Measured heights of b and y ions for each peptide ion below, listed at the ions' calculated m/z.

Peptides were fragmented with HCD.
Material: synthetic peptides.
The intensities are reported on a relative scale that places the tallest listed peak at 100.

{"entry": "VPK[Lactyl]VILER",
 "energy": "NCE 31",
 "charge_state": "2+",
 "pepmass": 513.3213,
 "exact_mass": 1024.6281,
 "ms2": [[175.119, 22, "y1+"], [197.128, 6, "b2+"], [304.162, 1, "y2+"], [397.245, 11, "b3+"], [415.261, 2, "y6++"], [417.246, 10, "y3+"], [463.787, 100, "y7++"], [530.330, 12, "y4+"], [609.397, 1, "b5+"], [629.398, 11, "y5+"], [722.481, 1, "b6+"], [829.514, 15, "y6+"], [851.524, 1, "b7+"], [926.567, 7, "y7+"]]}

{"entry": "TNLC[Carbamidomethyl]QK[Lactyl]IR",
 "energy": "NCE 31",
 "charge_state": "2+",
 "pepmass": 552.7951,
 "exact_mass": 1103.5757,
 "ms2": [[175.119, 32, "y1+"], [216.098, 100, "b2+"], [288.203, 21, "y2+"], [308.692, 1, "y4++"], [329.182, 33, "b3+"], [445.250, 1, "y6++"], [488.319, 30, "y3+"], [616.378, 62, "y4+"], [776.408, 1, "y5+"], [889.492, 1, "y6+"]]}

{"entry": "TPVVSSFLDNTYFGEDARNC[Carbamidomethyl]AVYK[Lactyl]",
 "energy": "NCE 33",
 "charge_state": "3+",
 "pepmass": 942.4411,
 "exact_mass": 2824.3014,
 "ms2": [[110.071, 19, "y1++"], [199.108, 10, "b2+"], [219.134, 7, "y1+"], [298.176, 5, "b3+"], [397.245, 5, "b4+"], [571.309, 9, "b6+"], [1060.531, 59, "b10+"], [1161.579, 100, "b11+"], [1324.642, 44, "b12+"]]}